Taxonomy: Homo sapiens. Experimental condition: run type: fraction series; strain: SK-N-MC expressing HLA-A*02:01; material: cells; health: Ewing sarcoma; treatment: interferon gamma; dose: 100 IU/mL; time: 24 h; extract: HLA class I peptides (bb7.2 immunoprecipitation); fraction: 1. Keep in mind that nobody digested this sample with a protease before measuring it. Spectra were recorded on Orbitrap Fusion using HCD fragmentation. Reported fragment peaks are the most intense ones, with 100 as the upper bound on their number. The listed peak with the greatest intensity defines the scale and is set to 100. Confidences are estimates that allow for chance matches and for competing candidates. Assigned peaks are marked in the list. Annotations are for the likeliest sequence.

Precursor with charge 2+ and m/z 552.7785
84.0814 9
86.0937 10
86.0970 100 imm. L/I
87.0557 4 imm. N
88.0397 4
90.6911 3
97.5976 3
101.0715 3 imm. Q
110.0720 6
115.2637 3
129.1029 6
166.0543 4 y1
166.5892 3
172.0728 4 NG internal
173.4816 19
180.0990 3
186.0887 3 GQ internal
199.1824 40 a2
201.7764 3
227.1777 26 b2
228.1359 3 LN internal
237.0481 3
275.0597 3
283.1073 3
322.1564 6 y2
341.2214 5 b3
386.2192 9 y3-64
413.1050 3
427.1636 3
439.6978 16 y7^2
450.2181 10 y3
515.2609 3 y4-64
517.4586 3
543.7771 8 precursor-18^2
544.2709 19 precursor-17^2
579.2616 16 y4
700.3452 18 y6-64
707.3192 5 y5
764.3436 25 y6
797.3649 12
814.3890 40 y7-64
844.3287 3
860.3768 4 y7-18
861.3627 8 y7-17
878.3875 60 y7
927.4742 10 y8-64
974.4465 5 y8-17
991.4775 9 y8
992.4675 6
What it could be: {"ILNGQEQRM(ox)": "99%"}
Modified residues: oxidation on M9; Error: +2.8 ppm; Matched intensity: 81%; Cleavages seen: 8 of 8; Source protein: Structural maintenance of chromosomes flexible hinge domain-containing protein 1 (SMCHD1, A6NHR9); Order not fixed by the main ion series: none